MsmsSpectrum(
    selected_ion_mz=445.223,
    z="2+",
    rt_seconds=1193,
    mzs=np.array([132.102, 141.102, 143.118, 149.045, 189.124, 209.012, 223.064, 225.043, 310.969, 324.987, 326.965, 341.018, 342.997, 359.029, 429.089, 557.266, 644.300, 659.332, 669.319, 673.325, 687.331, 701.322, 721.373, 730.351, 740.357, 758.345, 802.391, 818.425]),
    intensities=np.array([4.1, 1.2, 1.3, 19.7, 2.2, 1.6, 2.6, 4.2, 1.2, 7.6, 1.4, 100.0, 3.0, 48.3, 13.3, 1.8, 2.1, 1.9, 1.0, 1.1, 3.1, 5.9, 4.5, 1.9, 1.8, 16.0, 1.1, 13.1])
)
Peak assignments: 132.10 y1; 189.12 y2; 557.27 b5; 644.30 b6; 701.32 b7; 758.35 b8; 673.33 a7; 730.35 a8
Potential peptides:
- SPRSESGGL (90%)
Mods: none | Molecular formula: C35H60N12O15 | Calculated mass: 888.4301 Da | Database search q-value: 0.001 | Observed mass: 888.431 Da | Order not fixed by the main ion series: S1-E5

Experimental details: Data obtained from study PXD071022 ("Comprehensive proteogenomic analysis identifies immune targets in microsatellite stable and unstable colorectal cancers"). Taxonomy: Homo sapiens. Recorded for this sample: material: primary tumor tissue (colon); clinical group: colorectal adenocarcinoma; extract: HLA class I peptides (W6/32 immunoprecipitation). Data were acquired on peptides that had not been treated with a protease. Instrument used: Orbitrap Ascend.